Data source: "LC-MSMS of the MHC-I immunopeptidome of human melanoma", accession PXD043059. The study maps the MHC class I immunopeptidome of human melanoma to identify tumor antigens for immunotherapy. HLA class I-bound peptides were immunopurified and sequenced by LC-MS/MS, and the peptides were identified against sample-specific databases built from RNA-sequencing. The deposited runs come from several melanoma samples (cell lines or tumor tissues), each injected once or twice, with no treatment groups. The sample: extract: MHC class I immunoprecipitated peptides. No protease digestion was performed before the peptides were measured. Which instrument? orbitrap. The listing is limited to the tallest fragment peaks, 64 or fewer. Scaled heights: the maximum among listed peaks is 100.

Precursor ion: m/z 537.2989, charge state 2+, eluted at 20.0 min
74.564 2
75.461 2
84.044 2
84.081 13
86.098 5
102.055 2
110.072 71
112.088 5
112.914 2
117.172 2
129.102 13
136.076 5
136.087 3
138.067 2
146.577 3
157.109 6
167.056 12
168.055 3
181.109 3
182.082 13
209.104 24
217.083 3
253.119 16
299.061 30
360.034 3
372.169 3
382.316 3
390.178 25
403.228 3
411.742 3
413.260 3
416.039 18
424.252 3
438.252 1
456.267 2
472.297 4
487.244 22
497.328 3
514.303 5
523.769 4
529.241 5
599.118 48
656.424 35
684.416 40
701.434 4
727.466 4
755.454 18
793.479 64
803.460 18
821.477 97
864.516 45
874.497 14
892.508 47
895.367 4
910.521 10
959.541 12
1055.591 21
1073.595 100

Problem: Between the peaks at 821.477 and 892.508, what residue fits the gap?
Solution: The interval measures 71.031 and matches alanine (A), residue mass 71.037.

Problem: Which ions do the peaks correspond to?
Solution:
immonium Q-NH3	84.044
immonium K-NH3	84.081
immonium L/I	86.098
immonium H	110.072
immonium R-NH3	112.088
immonium Y	136.076
y1	182.082
y2	253.119
y3-H2O	372.169
y3	390.178
b3	413.260
b8-NH3^2	438.252
b4	514.303
a6	656.424
b6	684.416
a7	793.479
b7-H2O	803.460
b7	821.477
a8	864.516
b8-H2O	874.497
b8	892.508

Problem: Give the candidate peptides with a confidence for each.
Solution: RQKTGLHAY 99%

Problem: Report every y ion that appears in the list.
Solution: y1, y2 and y3.